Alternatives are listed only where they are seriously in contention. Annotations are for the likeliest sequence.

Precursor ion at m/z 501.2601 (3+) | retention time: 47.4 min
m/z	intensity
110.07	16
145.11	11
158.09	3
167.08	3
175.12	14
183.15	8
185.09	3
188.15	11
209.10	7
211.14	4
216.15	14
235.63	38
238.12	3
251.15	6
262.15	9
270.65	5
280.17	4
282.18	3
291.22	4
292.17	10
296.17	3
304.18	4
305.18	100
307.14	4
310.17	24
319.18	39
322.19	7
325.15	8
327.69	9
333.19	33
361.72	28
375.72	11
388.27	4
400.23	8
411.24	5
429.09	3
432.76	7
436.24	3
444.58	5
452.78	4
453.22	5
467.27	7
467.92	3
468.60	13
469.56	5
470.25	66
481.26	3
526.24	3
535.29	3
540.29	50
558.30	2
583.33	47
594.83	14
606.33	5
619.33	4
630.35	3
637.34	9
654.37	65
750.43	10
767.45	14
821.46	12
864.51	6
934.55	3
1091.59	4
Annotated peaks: 175.12: y1, 262.15: y2, 333.19: y3, 470.25: y4, 235.63: y4^2+, 583.33: y5, 292.17: y5^2+, 654.37: y6, 327.69: y6^2+, 767.45: y7, 864.51: y8, 432.76: y8^2+, 216.15: b1, 400.23: b3, 158.09: y1-17, 453.22: y4-17, 319.18: y6-17^2+, 375.72: y7-17^2+, 467.27: y9-98^2+, 1091.59: y11-98, 594.83: y12-98^2+, 540.29: b5-98, 637.34: b6-98, 750.43: b7-98, 821.46: b8-98, 934.55: b9-98, 188.15: a1, 468.60: precursor-98^3+, 167.08: internal-PS-18, 183.15: internal-PL-28, 185.09: internal-PS, 209.10: internal-HA, 211.14: internal-PL, 251.15: internal-LH, 282.18: internal-PLA, 322.19: internal-ALH, 110.07: immonium H, 145.11: cleaved tag
Shortlist:
1. [+144.1021]-APSAS[+79.9663]PLALHASR (confidence 99%)
Error: +0.9 ppm
Cleavages seen: 10 of 12
Taxon: Homo sapiens
Measured neutral mass: 1500.758 Da
Residues the ladder does not order: P2-S3, A4-S5

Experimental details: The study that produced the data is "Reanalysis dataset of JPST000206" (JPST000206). This one is from Homo sapiens. IMAC phosphopeptide enrichment, iTRAQ labelling (metastatic 116/117, parent 114/115), SCX fractionation, reversed-phase LC-MS/MS on LTQ Orbitrap Velos with HCD or CID fragmentation. Experimental condition: strain: HCT116; material: cells; extract: IMAC phosphopeptide enrichment; itraq mix: metastatic clone (116, 117) and non-metastatic parent clone (114, 115). Proteins were subjected to digestion with trypsin. Recorded on LTQ Orbitrap Velos.